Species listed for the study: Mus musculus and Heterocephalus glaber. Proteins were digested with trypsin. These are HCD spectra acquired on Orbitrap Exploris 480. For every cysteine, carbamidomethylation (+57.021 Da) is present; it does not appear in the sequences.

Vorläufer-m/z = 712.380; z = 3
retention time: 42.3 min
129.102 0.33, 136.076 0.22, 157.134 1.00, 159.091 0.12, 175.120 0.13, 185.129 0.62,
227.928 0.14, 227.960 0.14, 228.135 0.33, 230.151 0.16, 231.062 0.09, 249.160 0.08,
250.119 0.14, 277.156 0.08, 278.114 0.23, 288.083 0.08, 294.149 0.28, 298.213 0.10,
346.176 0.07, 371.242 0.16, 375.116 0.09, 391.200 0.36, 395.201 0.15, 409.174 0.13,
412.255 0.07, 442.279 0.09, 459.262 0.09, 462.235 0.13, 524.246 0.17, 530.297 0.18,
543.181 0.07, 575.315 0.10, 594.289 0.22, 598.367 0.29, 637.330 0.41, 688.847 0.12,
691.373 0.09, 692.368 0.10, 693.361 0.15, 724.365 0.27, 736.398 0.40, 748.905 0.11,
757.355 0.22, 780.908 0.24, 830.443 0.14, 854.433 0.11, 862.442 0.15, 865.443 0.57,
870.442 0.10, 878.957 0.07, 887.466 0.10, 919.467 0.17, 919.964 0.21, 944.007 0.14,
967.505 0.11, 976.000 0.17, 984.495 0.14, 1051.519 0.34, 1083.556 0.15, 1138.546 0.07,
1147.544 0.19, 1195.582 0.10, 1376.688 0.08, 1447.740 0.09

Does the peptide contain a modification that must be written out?
Yes, report oxidation on M17.

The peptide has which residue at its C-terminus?
K (lysine).

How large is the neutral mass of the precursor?
Computed: 2134.118 Da. Method: (m/z − 1.00728) × 3.

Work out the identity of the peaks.
294.149 = y_2 | 409.174 = y_3 | 594.289 = y_5 | 757.355 = y_6 | 870.442 = y_7 | 1147.544 = y_9 | 1376.688 = y_11 | 688.847 = y_11++ | 724.365 = y_12++ | 780.908 = y_13++ | 862.442 = y_14++ | 919.467 = y_15++ | 976.000 = y_16++ | 185.129 = b_2 | 298.213 = b_3 | 412.255 = b_4 | 575.315 = b_5 | 129.102 = y_1-H2O | 230.151 = y_2-CH4SO | 530.297 = y_5-CH4SO | 693.361 = y_6-CH4SO | 692.368 = y_12-CH4SO++ | 748.905 = y_13-CH4SO++ | 830.443 = y_14-CH4SO++ | 887.466 = y_15-CH4SO++ | 944.007 = y_16-CH4SO++ | 157.134 = a_2 | 228.135 = LN internal | 249.160 = YI-CO internal | 250.119 = NY-CO internal | 277.156 = YI internal | 278.114 = NY internal | 391.200 = LNY internal | 462.235 = NYIA internal | 136.076 = Y immonium | 919.964 = y_15++ iso1

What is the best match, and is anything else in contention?
AILNYIATKYNLYGKDM[Oxidation]K
Confidence in the match: 0.99
Other candidates: none in contention